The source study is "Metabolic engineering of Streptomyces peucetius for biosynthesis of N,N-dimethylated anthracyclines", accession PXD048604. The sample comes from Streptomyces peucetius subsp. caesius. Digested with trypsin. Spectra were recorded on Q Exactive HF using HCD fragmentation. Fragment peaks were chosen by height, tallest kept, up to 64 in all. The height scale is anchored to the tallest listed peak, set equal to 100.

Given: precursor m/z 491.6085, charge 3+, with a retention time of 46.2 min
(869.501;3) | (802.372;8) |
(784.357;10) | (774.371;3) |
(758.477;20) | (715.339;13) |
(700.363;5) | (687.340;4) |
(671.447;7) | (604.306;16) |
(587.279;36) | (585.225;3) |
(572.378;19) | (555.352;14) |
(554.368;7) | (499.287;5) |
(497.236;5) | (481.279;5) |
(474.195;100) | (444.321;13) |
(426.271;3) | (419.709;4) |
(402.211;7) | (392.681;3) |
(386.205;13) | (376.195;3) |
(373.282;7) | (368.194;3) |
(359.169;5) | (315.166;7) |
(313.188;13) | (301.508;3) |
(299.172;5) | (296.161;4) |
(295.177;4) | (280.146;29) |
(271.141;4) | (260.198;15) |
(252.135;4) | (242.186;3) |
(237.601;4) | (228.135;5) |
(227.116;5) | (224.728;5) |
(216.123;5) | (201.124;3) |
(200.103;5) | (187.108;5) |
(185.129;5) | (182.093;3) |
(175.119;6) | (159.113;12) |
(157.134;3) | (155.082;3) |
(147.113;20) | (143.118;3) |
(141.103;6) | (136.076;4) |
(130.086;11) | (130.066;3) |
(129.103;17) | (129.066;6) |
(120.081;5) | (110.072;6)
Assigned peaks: y1-H2O = 129.103; y1-NH3 = 130.086; y1 = 147.113; internal AL-CO = 157.134; internal SV-CO = 159.113; internal AL = 185.129; internal SV = 187.108; internal QA = 200.103; b2-NH3 = 227.116; internal VQ = 228.135; b4^2+ = 237.601; y2-H2O = 242.186; y2 = 260.198; internal VQA = 299.172; internal QAL = 313.188; internal QSV = 315.166; b3 = 359.169; y3 = 373.282; internal SVQA = 386.205; b7-H2O^2+ = 392.681; internal QALL = 426.271; y4 = 444.321; b4 = 474.195; y5-NH3 = 555.352; y5 = 572.378; b5 = 587.279; y6 = 671.447; a6 = 687.340; b6 = 715.339; y7 = 758.477; a7 = 774.371; b7-H2O = 784.357; b7 = 802.372
Peptide: SRDDLQSVQALLK
Conf.: 99%
Chemical formula: C62H109N19O22
Theoretical neutral mass: 1471.7995 Da
Precursor mass error: +2.9 ppm
Matched intensity: 71%
Bonds covered: 10 of 12
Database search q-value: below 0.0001
Neutral mass: 1471.804 Da
Order not fixed by the main ion series: S1-D3